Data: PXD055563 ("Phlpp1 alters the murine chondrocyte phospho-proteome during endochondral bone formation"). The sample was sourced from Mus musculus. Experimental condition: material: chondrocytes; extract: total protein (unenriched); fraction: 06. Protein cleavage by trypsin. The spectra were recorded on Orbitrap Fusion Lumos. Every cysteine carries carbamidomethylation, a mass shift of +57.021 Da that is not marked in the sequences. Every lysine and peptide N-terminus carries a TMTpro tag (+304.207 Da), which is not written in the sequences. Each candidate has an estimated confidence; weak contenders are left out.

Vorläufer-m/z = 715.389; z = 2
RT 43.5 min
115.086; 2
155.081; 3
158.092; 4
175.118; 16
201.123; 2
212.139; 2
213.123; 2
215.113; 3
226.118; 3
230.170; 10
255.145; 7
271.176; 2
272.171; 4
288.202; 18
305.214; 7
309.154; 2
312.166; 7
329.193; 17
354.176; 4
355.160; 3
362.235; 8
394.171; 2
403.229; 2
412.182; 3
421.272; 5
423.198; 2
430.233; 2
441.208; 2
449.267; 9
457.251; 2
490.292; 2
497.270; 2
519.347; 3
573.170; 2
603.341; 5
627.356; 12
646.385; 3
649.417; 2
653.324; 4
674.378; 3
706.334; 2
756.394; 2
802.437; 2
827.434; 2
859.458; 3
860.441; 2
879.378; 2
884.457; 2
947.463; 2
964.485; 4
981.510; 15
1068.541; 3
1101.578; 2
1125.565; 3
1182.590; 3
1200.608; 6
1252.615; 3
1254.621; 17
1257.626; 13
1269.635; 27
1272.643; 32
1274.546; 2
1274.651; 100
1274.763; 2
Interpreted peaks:
y1-NH3 158.092
y1 175.118
y2-NH3 255.145
y2 272.171
cleaved tag 305.214
y3-NH3 312.166
y3 329.193
b1 362.235
a2 421.272
b2 449.267
y9 884.457
y10-NH3 964.485
y10 981.510
y11 1068.541
b9 1101.578
Top hit: GSPAAQLDGGPR, probability 0.98
Chemical formula: C54[13C]7H101N17[15N]2O20
Theoretical neutral mass: 1428.7646 Da
Intensity explained: 25%
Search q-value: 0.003
Protein: Peroxisomal biogenesis factor 39 (Pex39, Q9D727)
Organism: Mus musculus
Stretches of unproven order: A4-G9